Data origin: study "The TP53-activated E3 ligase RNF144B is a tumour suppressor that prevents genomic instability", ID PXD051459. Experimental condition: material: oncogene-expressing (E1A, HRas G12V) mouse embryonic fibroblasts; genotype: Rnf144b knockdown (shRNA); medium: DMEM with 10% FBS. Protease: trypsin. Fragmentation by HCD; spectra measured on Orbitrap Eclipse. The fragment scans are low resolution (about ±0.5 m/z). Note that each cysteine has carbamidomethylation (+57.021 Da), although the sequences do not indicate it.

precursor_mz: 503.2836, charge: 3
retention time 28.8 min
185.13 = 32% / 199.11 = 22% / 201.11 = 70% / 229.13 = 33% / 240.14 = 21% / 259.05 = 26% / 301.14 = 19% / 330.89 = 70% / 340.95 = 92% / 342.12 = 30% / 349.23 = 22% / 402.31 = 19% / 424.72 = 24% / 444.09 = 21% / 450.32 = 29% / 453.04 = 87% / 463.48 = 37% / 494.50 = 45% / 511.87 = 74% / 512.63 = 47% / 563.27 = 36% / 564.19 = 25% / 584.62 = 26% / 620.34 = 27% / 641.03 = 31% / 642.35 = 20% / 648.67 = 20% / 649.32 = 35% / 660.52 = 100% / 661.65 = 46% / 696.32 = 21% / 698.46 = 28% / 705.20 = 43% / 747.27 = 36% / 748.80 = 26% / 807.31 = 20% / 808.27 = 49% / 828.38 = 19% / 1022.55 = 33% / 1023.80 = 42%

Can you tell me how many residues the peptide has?
14 amino acid residues.

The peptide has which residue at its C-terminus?
Residue: lysine (K).

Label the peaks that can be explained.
{"349.23": "y3 +TTK", "563.27": "y5 +TI", "660.52": "y6 +P", "330.89": "y6++", "828.38": "y8 +PA", "463.48": "y9++ +P", "1022.55": "y10 +P", "511.87": "y10++", "705.20": "y13++ +EEK", "229.13": "b2 +VE", "340.95": "b6++", "424.72": "b8++ +PA", "642.35": "y6-H2O", "201.11": "a2", "696.32": "y13-NH3++ or y13-H2O++", "661.65": "y6 13C"}

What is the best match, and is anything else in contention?
VEEKPPPAPTITTK [99%]

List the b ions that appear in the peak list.
b2, b6 and b8.